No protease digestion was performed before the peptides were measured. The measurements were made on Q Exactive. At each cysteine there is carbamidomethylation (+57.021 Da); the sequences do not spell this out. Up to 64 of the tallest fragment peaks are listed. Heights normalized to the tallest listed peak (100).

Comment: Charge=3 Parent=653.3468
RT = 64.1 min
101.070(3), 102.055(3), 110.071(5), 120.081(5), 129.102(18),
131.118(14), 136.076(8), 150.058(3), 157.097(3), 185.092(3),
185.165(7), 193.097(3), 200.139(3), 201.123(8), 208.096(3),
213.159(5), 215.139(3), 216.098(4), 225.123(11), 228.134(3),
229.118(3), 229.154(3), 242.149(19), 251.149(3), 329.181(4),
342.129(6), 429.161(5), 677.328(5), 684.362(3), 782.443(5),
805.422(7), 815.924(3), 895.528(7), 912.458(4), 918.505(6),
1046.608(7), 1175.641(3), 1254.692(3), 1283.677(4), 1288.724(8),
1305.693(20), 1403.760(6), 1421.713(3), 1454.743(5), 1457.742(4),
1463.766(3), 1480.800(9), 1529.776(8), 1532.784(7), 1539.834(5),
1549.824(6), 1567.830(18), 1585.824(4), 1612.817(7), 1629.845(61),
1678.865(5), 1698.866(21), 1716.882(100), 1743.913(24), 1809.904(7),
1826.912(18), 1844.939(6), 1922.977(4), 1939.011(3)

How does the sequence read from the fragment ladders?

Precursor record: m/z 653.3468 | charge 3+ | neutral mass 1957.019 Da.

y ladder from the C-terminus, baseline water + proton = 19.018:
y1 150.058: +131.040 = M
y 677.328: +527.270 = residues not identified by this step
y 805.422: +128.094 = K
y 918.505: +113.083 = L/I
y 1046.608: +128.103 = K
y 1175.641: +129.033 = E
y 1288.724: +113.083 = L/I
y 1403.760: +115.036 = D
y 1532.784: +129.024 = E
y 1629.845: +97.061 = P
y 1716.882: +87.037 = S
y 1844.939: +128.057 = Q
MH+ minus the last y ion: 113.09 = L/I

Series: b; read from: N-terminus; start: a proton (1.007):
b2 242.149: +241.142 = a gap that fits L/I + Q (order open)
b3 329.181: +87.032 = S

These steps get as far as LQSPEDLEKLK[gap 527.270]M, leaving the gaps open. Each L may be isoleucine.

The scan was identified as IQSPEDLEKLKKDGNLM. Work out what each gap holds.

- KDGNL: calculated 527.270, observed 527.270
Its calculated mass is 1957.019 Da, and the precursor gives 1957.019.

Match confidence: 0.99
Labelled peaks: Q immonium (101.070); E immonium (102.055); y1 (150.058); internal SP-CO (157.097); internal SP (185.092); internal NL-CO (200.139); internal DL-CO (201.123); internal QS (216.098); b2-NH3 (225.123); internal NL (228.134); internal DL (229.118); b2 (242.149); b3 (329.181); internal PED (342.129); internal SPED (429.161); y6 (677.328); y7 (805.422); y8 (918.505); y9 (1046.608); y10 (1175.641); y11 (1288.724); y12 (1403.760); y13 (1532.784); y14-NH3 (1612.817); y14 (1629.845); b15-NH3 (1678.865); y15-H2O (1698.866); y15 (1716.882); y16-H2O (1826.912); y16 (1844.939)